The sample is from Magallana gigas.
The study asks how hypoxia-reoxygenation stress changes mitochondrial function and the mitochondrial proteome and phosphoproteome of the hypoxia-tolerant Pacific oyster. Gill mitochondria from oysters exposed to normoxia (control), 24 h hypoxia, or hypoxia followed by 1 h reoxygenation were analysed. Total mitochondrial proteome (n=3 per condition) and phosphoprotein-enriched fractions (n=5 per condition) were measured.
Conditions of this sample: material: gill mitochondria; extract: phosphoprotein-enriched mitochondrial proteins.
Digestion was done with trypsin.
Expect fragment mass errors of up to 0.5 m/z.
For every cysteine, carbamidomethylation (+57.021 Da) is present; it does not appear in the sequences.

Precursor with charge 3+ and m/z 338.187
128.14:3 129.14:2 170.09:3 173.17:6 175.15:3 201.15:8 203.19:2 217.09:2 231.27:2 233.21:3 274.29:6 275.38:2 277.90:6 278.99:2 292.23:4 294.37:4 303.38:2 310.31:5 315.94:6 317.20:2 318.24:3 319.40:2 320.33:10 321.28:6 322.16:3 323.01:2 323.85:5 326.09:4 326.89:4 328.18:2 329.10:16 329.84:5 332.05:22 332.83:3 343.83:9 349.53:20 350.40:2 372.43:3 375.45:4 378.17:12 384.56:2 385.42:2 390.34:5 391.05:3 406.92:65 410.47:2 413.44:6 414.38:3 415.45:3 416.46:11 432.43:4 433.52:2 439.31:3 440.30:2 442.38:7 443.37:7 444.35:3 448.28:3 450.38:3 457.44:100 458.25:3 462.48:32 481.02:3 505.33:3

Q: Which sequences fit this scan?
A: VTDFGFAKK (95%)

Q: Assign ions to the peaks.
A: y6++ (349.53), y7++ (406.92), y8++ (457.44), b2+ (201.15), y3-NH3+ (329.10)

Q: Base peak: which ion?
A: For m/z 457.44, the assignment is y8++: the last 8 residues (TDFGFAKK), charge 2+.

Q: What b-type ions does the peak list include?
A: b2.